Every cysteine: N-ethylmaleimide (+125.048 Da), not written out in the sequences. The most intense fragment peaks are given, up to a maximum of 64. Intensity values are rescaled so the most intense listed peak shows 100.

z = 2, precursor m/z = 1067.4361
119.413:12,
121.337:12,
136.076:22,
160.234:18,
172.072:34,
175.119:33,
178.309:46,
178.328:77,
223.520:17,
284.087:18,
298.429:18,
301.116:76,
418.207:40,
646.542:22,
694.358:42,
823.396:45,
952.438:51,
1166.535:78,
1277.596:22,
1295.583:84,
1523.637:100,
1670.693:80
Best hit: GNEYFCEVDEEYIQDR (0.99)
PTMs: only the fixed ones
Chemical formula: C92H128N22O35S
Monoisotopic mass: 2132.8633 Da
Error: -2.7 ppm
Explained intensity: 74%
Backbone bonds with an ion: 11 of 15
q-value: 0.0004
Ions assigned: 175.119 = y_1 +R | 418.207 = y_3 +QD | 694.358 = y_5 +YI | 823.396 = y_6 +E | 952.438 = y_7 +E | 1166.535 = y_9 +VD | 1295.583 = y_10 +E | 1523.637 = y_11 +C | 1670.693 = y_12 +F | 172.072 = b_2 +GN | 301.116 = b_3 +E | 284.087 = b_3-NH3 | 136.076 = Imm-Y

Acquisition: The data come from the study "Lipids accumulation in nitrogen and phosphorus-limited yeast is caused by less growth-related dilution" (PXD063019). Species in the dataset: Yarrowia lipolytica and Rhodotorula toruloides. Peptides were produced with trypsin as the protease. Fragmentation technique: HCD.